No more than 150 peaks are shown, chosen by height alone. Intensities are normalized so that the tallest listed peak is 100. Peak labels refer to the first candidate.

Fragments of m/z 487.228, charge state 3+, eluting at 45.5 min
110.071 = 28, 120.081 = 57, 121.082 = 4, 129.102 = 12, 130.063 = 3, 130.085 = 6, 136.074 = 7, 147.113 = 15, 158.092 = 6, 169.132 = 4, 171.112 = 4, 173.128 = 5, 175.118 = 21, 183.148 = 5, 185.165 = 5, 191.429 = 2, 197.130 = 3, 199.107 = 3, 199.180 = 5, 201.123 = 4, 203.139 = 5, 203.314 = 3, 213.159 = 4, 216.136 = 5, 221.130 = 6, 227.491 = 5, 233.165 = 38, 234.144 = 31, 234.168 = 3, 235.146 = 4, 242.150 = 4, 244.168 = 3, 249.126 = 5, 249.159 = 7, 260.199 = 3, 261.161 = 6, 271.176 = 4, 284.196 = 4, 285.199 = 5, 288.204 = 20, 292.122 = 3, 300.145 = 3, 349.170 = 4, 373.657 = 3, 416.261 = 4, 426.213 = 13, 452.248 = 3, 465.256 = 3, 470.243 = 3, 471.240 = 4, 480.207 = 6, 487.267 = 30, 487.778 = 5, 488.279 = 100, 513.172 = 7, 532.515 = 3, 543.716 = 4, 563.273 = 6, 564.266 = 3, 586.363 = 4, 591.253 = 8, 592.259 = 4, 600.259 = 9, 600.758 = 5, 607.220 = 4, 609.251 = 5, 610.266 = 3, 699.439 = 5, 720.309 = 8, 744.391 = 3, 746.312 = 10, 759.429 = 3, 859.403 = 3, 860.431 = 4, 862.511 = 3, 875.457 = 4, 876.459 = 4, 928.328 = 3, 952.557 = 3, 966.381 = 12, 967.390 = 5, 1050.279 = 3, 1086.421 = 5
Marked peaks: 147.113 -> y1; 234.144 -> y2; 349.170 -> y3; 480.207 -> y4; 609.251 -> y5; 746.312 -> y6; 373.657 -> y6²⁺; 1086.421 -> y9; 543.716 -> y9²⁺; 600.259 -> y10²⁺; 261.161 -> b2; 426.213 -> b7²⁺; 129.102 -> y1-H2O; 130.085 -> y1-NH3; 216.136 -> y2-H2O; 591.253 -> y5-H2O; 233.165 -> a2; 513.172 -> int(HEMD); 110.071 -> Imm-H; 120.081 -> Imm-F; 121.082 -> Imm-F+i; 234.168 -> a2+i; 235.146 -> y2+i; 592.259 -> y5-H2O+i; 600.758 -> y10²⁺+i
Interpretation: FILD(-18.01)GWHEMDSK
Posterior probability: 85%
Lower-ranked matches: -
Elemental formula: C67H94N16O19S
Calculated monoisotopic mass: 1458.6602 Da
Bonds covered: 8 of 11
Measured neutral mass: 1458.662 Da
Order not fixed by the main ion series: F1-I2, D4-W6

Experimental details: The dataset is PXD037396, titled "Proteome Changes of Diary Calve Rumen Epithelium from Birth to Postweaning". organism=Bos taurus. Conditions of this sample: strain: Holstein; material: rumen epithelium. Digestion was done with trypsin. These are HCD spectra acquired on Q Exactive HF.